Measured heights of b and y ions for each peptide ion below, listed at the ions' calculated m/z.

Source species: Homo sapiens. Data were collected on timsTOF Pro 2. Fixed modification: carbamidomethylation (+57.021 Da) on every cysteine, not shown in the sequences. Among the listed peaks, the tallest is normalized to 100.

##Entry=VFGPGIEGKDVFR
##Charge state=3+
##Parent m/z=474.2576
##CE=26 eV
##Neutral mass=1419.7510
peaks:
247.1441  73 b2
304.1656  8 b3
322.1874  38 y2
361.2032  47 y6++
421.2558  41 y3
425.7245  25 y7++
482.2665  48 y8++
510.7773  45 y9++
536.2827  27 y4
550.2928  21 b11++
559.3036  9 y10++
587.8144  100 y11++
661.3486  27 y12++
664.3777  30 y5
721.3992  39 y6
850.4418  40 y7
963.5258  27 y8
1000.5098  37 b10
1020.5472  53 y9
END

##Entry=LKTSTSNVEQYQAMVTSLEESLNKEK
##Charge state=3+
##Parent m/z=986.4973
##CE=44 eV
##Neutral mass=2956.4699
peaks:
242.1863  100 b2
518.2933  14 y4
531.3137  34 b5
544.7828  41 b10++
545.2930  50 y9++
588.8090  66 y10++
618.3457  39 b6
626.3144  95 b11++
631.3774  30 y5
639.3328  64 y11++
688.8670  14 y12++
690.3437  62 b12++
718.4094  32 y6
725.8622  59 b13++
754.3873  15 y13++
791.3825  65 b14++
831.4570  94 b8
840.9167  45 b15++
847.4520  40 y7
891.4406  15 b16++
935.4667  29 y16++
960.4996  64 b9
976.4946  14 y8
999.4960  70 y17++
1064.0173  66 y18++
1088.5582  60 b10
1089.5786  12 y9
1113.5515  25 y19++
1164.0573  19 b21++
1176.6107  26 y10
1264.6129  14 y22++
1277.6583  32 y11
1308.1289  38 y23++
1358.6527  25 y24++
1376.7268  45 y12
1379.6802  12 b12
1450.7173  15 b13
1578.8043  15 y14
1581.7577  27 b14
END

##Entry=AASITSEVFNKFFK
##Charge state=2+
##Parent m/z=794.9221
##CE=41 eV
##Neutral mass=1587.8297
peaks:
230.1135  59 b3
294.1812  91 y2
441.2496  19 y3
444.2453  43 b5
531.2773  36 b6
569.3446  66 y4
683.3875  32 y5
830.4559  46 y6
929.5244  100 y7
1058.5669  64 y8
1145.5990  15 y9
1246.6466  88 y10
1295.6631  36 b12
1359.7307  15 y11
1442.7314  30 b13
1446.7627  14 y12
END

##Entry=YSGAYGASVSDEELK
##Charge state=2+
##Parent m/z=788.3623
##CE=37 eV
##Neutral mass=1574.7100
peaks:
251.1026  9 b2
308.1241  100 b3
379.1612  76 b4
389.2395  24 y3
518.2820  86 y4
542.2245  42 b5
599.2460  20 b6
633.3090  26 y5
670.2831  20 b7
720.3410  84 y6
757.3151  9 b8
819.4094  49 y7
906.4415  32 y8
943.4156  30 b10
977.4786  19 y9
1034.5000  95 y10
1187.4851  25 b12
1197.5634  53 y11
1268.6005  41 y12
1316.5277  35 b13
1325.6219  9 y13
1412.6539  44 y14
END

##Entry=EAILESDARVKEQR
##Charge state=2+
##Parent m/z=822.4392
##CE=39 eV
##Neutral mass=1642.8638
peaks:
314.1711  72 b3
427.2551  92 b4
556.2977  51 b5
560.3151  100 y4
1001.5486  64 y8
1088.5807  26 y9
1330.7074  79 y11
END

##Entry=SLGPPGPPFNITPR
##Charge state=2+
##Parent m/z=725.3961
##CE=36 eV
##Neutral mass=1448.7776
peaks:
258.1448  68 b3
272.1717  46 y2
355.1976  30 b4
373.2194  30 y3
452.2504  28 b5
486.3035  26 y4
509.2718  61 b6
600.3464  32 y5
606.3246  13 b7
703.3774  13 b8
747.4148  11 y6
844.4676  11 y7
941.5203  100 y8
998.5418  40 y9
1077.5728  48 b11
1095.5946  83 y10
1178.6205  55 b12
1192.6473  28 y11
1249.6688  48 y12
END

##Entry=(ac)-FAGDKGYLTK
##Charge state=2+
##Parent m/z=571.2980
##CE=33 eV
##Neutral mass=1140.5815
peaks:
361.2445  23 y3
524.3079  100 y4
581.3293  77 y5
709.4243  60 y6
824.4512  85 y7
881.4727  60 y8
952.5098  44 y9
END

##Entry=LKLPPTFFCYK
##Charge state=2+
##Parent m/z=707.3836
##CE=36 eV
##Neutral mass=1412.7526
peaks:
242.1863  60 b2
355.2704  83 b3
470.2068  100 y3
617.2752  49 y4
764.3436  75 y5
865.3913  81 y6
962.4440  94 y7
1059.4968  25 y8
1172.5809  49 y9
END

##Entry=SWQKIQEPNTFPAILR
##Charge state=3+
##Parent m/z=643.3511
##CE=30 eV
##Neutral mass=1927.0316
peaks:
285.1921  53 y5++
402.1772  55 b3
450.7323  20 b7++
472.3242  96 y4
514.7980  98 y9++
530.2722  24 b4
569.3770  63 y5
643.3486  20 y11++
716.4454  49 y6
771.4148  47 b6
817.4930  20 y7
900.4574  59 b7
1028.5887  100 y9
1157.6313  22 y10
END

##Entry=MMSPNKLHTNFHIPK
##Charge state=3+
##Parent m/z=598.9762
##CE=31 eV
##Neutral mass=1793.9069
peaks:
244.1656  100 y2
263.0883  12 b2
470.2306  39 b8++
617.8564  11 y10++
641.3770  38 y5
674.8779  19 y11++
719.8395  43 b12++
723.4042  11 y12++
766.9202  32 y13++
776.3816  56 b13++
832.4405  8 y14++
856.4676  32 y7
1106.6106  22 y9
END